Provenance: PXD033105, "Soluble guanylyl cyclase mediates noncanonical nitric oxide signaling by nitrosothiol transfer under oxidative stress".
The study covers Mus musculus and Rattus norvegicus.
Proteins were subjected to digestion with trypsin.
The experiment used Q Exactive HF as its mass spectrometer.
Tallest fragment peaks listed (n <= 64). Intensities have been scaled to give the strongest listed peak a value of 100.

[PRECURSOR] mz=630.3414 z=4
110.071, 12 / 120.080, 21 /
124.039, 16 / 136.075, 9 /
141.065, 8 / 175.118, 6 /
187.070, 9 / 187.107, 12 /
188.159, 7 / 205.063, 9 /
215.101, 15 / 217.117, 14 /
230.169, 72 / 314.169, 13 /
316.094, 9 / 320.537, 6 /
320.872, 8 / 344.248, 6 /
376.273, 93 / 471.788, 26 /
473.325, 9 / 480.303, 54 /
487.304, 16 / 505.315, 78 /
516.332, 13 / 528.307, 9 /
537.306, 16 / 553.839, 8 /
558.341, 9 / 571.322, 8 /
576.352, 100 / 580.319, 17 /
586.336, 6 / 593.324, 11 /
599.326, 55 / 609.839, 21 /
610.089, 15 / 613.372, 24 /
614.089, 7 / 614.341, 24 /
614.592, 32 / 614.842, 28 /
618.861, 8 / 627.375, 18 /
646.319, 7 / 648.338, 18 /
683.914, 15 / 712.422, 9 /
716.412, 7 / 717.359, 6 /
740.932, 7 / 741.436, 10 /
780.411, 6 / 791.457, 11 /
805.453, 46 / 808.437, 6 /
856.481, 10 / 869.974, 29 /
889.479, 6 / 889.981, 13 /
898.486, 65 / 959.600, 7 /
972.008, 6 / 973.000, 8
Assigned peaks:
- y1, 376.273
- y2, 505.315
- y3, 576.352
- y5, 780.411
- b4, 959.600
- b4++, 480.303
- b4+++, 320.537
- b5++, 553.839
- b6++, 627.375
- b7++, 683.914
- b8++, 712.422
- b9++, 740.932
- b10++, 805.453
- b10+++, 537.306
- b11++, 869.974
- b11+++, 580.319
- b12++, 898.486
- b12+++, 599.326
- b13++, 972.008
- b13+++, 648.338
- y2-H2O, 487.304
- y3-H2O, 558.341
- y5-CH4SO, 716.412
- b4-NH3++, 471.788
- b6-NH3++, 618.861
- b12-H2O++, 889.479
- b12-NH3++, 889.981
- p-CH4SO++++, 614.341
- internal GE, 187.070
- internal GM[Oxidation], 205.063
- imm. F, 120.080
- intact tag, 230.169
- p-CH4SO++++ iso1, 614.592
- p-CH4SO++++ iso2, 614.842
- b9++ iso1, 741.436
Peptide matches:
* [TMT6plex]-RK[TMT6plex]TDFFIGGEEGM[Oxidation]AEK[TMT6plex] 99%
Error: -5.6 ppm; Share of listed intensity explained: 75%; Bond coverage: 12 of 15; Observed mass: 2517.336 Da; Order not fixed by the main ion series: R1-D4